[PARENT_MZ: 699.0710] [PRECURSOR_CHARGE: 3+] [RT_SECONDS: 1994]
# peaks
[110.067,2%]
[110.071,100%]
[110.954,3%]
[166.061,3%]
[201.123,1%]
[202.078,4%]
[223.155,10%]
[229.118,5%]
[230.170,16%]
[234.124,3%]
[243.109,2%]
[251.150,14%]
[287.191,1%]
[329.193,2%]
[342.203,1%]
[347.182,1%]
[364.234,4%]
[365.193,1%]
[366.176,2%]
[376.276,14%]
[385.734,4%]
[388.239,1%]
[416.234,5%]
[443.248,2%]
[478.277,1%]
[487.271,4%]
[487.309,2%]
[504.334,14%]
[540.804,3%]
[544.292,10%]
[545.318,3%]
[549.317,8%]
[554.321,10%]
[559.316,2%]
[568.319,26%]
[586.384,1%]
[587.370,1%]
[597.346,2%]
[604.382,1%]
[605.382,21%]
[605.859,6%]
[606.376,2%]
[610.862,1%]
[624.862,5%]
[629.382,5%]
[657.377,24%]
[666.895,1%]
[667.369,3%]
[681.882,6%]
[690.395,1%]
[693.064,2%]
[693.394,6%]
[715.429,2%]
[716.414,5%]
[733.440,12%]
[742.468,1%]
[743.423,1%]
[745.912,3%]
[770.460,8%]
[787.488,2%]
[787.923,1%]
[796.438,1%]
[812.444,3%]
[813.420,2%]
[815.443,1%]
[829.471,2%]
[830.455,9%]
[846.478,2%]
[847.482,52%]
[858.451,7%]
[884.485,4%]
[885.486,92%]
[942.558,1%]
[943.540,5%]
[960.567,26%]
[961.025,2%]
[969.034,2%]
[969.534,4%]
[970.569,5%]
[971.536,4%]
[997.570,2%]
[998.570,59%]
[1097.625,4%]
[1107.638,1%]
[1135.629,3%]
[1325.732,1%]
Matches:
- (tmt)-GEAGLLDLHINQTQK(tmt): confident, 99%
Formula: C86[13C]8H157N23[15N]2O28
Error: +3.5 ppm
Intensity explained: 88%
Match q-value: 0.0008
Residues whose order the peaks leave open: none
Fragment ions: y1 = 376.276 | y2 = 504.334 | y3 = 605.382 | y4 = 733.440 | y5 = 847.482 | y6 = 960.567 | y7 = 1097.625 | y7(2+) = 549.317 | y8(2+) = 605.859 | y9 = 1325.732 | b1 = 287.191 | b2 = 416.234 | b3 = 487.271 | b4 = 544.292 | b5 = 657.377 | b6 = 770.460 | b7 = 885.486 | b8 = 998.570 | b9 = 1135.629 | b9(2+) = 568.319 | b10(2+) = 624.862 | b11(2+) = 681.882 | b12(2+) = 745.912 | b13(2+) = 796.438 | y2-17 = 487.309 | y3-18 = 587.370 | y4-18 = 715.429 | y4-17 = 716.414 | y5-18 = 829.471 | y5-17 = 830.455 | y6-18 = 942.558 | y6-17 = 943.540 | y7-17(2+) = 540.804 | y8-17(2+) = 597.346 | b9-18(2+) = 559.316 | b13-17(2+) = 787.923 | a2 = 388.239 | a5 = 629.382 | a6 = 742.468 | a9 = 1107.638 | precursor-18(3+) = 693.064 | precursor-17(3+) = 693.394 | int LD-28 = 201.123 | int LH-28 = 223.155 | int LD = 229.118 | int NQ = 243.109 | int LH = 251.150 | int LLD = 342.203 | int LHI = 364.234 | int HIN = 365.193 | int DLH = 366.176 | int LHIN = 478.277 | H immonium = 110.071 | tag ion = 230.170

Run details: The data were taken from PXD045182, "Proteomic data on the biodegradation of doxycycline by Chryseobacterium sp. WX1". The sample under study is from Chryseobacterium sp. P567. Conditions of this sample: strain: WX1; material: cells; time: 24 h; medium: doxycycline degradation medium. Protein cleavage by trypsin. MS2 spectra: HCD, acquired on Orbitrap Exploris 480.